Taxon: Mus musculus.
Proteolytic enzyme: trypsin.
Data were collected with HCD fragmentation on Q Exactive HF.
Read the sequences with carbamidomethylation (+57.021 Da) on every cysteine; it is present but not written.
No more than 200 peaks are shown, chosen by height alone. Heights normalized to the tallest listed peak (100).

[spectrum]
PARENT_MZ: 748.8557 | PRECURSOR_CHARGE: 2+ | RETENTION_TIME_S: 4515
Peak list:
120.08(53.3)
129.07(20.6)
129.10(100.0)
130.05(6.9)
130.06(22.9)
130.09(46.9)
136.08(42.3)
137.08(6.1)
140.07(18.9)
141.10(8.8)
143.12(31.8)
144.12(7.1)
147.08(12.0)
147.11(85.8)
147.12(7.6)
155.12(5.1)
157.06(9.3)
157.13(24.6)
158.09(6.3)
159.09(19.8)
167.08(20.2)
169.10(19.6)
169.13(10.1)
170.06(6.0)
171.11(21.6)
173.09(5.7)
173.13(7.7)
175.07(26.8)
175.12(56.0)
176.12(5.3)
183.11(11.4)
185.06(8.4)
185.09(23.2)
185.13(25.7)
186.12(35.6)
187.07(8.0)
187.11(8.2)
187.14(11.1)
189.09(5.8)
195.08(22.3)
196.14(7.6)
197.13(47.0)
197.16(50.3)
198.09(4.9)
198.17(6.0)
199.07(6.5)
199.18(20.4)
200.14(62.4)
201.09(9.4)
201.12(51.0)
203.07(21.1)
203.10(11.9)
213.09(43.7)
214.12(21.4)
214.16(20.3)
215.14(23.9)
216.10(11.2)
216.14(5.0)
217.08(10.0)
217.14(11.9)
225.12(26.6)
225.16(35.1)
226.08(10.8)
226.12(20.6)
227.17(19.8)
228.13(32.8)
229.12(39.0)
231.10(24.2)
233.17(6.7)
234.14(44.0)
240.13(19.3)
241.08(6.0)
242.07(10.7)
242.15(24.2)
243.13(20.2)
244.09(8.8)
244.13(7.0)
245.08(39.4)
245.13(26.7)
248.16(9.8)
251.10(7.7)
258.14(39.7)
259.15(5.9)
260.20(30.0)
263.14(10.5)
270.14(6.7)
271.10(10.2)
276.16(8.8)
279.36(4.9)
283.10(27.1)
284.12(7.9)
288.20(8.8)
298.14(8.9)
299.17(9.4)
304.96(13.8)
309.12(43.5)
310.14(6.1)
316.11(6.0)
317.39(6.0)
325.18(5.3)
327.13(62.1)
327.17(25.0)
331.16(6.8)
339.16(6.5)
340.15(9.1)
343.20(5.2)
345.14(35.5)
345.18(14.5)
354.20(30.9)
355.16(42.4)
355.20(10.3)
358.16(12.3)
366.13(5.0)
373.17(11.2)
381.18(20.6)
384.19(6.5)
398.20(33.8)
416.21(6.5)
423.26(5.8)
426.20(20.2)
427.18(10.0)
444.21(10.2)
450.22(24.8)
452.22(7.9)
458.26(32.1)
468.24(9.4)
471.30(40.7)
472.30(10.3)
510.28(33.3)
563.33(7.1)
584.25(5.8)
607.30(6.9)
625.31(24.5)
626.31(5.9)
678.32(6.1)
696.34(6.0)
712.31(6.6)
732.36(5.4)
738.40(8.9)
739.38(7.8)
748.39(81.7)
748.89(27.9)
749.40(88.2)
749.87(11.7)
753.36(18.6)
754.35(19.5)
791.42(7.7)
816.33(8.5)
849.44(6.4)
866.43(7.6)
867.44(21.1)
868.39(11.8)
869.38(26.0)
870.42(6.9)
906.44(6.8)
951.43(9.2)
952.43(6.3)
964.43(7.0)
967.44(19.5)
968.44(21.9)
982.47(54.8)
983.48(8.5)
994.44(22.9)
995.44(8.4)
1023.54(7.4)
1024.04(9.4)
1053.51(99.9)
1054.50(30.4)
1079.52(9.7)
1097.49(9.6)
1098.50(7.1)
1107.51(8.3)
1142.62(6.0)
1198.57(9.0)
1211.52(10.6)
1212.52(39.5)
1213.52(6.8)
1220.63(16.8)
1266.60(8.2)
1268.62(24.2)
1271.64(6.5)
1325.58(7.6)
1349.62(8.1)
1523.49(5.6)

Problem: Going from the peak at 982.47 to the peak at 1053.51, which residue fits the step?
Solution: The interval measures 71.04 and matches alanine (A), residue mass 71.04.

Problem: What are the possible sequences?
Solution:
  ETNVADEIDSYLK - 99%

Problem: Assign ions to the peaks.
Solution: y1-H2O (129.10); y1-NH3 (130.09); immonium Y (136.08); immonium Y 13C (137.08); y1 (147.11); a2 (203.10); b2-H2O (213.09); b2 (231.10); y2 (260.20); ADE internal (316.11); b3-H2O (327.13); DEI-H2O internal (340.15); b3 (345.14); DEI internal (358.16); DSY internal (366.13); a4 (416.21); y3 (423.26); b4-H2O (426.20); b4-NH3 (427.18); b4 (444.21); y4 (510.28); y5-H2O (607.30); y5 (625.31); y6 (738.40); y7-H2O (849.44); y7 (867.44); y8 (982.47); y8 13C (983.48); y9 (1053.51); y11 (1266.60)